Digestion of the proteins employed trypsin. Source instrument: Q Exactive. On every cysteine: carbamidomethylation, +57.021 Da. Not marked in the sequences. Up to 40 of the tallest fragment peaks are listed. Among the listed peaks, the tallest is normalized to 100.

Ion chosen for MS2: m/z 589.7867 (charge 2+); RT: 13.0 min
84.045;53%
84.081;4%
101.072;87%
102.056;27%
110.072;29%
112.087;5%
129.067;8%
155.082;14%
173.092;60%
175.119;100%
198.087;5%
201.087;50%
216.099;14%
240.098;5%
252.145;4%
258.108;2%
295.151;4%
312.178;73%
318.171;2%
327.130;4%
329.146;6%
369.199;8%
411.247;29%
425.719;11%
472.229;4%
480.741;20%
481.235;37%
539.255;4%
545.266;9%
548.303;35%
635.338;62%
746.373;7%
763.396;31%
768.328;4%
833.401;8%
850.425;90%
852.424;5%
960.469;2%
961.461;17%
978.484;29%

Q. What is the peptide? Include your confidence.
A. {"AEQSQSHVHR": "secure, 99%"}

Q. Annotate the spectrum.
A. 175.119 -> y1; 312.178 -> y2; 411.247 -> y3; 548.303 -> y4; 635.338 -> y5; 318.171 -> y5^2; 763.396 -> y6; 850.425 -> y7; 425.719 -> y7^2; 978.484 -> y8; 201.087 -> b2; 329.146 -> b3; 768.328 -> b7; 295.151 -> y2-NH3; 746.373 -> y6-NH3; 833.401 -> y7-NH3; 960.469 -> y8-H2O; 961.461 -> y8-NH3; 480.741 -> y8-H2O^2; 481.235 -> y8-NH3^2; 545.266 -> y9-H2O^2; 173.092 -> a2; 198.087 -> QS-H2O internal; 216.099 -> QS internal; 240.098 -> EQ-H2O internal; 258.108 -> EQ internal; 84.045 -> imm. E-H2O; 101.072 -> imm. Q; 102.056 -> imm. E; 110.072 -> imm. H; 112.087 -> imm. R-NH3